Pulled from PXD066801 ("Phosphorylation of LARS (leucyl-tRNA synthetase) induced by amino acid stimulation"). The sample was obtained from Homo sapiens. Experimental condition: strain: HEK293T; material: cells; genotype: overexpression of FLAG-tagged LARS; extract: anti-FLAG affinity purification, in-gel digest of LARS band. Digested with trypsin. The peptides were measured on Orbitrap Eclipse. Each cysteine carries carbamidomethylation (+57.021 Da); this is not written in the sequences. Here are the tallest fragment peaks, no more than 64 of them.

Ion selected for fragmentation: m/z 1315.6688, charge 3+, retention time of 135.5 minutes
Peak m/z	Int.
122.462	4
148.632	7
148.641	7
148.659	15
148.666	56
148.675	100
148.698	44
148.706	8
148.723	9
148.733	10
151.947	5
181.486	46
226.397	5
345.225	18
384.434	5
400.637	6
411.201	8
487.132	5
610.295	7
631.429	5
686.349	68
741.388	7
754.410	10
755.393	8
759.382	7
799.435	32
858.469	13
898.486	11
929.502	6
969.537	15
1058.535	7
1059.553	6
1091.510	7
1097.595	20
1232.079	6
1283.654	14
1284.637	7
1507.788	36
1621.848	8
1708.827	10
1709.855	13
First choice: SPGFGLSLVAETTSGTFLSAELASNPQGQGAAVLPEDLGR
Est. probability: 90%
Next best: none
Modified residues: none
Molecular formula: C172H274N46O60
Monoisotopic mass: 3943.9803 Da
Explained intensity: 40%
Backbone bonds with an ion: 12 of 39
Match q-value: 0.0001
From protein: RNA 3'-terminal phosphate cyclase-like protein (RCL1, Q9Y2P8)
Location: 238-277
Species: Homo sapiens
Neutral mass: 3943.985 Da
Order not fixed by the main ion series: S1-V9, T12-A23, P26-Q29, G30-A31, P35-D37, L38-R40
Fragment annotation:
y3 345.225
y6 686.349
y7 799.435
y8 898.486
y9 969.537
y11 1097.595
y15 1507.788
y15++ 754.410
y16 1621.848
y17 1708.827
b9 858.469
b10 929.502
b11 1058.535
b8-H2O 741.388
int. PQGQ 411.201